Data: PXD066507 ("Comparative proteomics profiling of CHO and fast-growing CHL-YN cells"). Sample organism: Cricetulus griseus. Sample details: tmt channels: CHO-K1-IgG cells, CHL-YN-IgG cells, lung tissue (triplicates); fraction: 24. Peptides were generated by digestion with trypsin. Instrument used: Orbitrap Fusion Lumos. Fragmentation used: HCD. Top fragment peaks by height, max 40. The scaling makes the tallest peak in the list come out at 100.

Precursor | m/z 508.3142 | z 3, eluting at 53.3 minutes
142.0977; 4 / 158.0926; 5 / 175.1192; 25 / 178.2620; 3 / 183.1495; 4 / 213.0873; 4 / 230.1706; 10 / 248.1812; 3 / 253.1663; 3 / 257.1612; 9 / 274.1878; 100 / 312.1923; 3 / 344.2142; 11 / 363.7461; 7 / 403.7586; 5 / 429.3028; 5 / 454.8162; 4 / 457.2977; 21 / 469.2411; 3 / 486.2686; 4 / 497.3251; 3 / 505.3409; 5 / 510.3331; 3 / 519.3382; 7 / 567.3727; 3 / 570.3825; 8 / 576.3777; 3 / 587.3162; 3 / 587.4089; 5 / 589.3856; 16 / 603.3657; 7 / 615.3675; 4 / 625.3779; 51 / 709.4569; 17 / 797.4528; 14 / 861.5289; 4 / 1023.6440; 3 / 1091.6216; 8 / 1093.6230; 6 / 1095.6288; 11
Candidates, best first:
- [TMT6plex]-NLLRPLTPDVR: almost certain
Mods: a TMT 6/10/11-plex tag on the N-terminus | Molecular formula: C65[13C]4H120N19[15N]O18 | Monoisotopic mass: 1521.9194 Da | Precursor mass error: +0.9 ppm | Bond coverage: 8 of 10 | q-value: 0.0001
Peak labels: y1 175.12, y2 274.19, y4 486.27, y5 587.32, y7 797.45, b1 344.21, b2 457.30, b3 570.38, b4++ 363.75, b7++ 519.34, b9++ 625.38, y1-NH3 158.09, y2-NH3 257.16, y4-NH3 469.24, b4-NH3 709.46, b5-NH3++ 403.76, b7-H2O++ 510.33, a2 429.30, internal-PD 213.09, internal-PLT 312.19, cleaved tag 230.17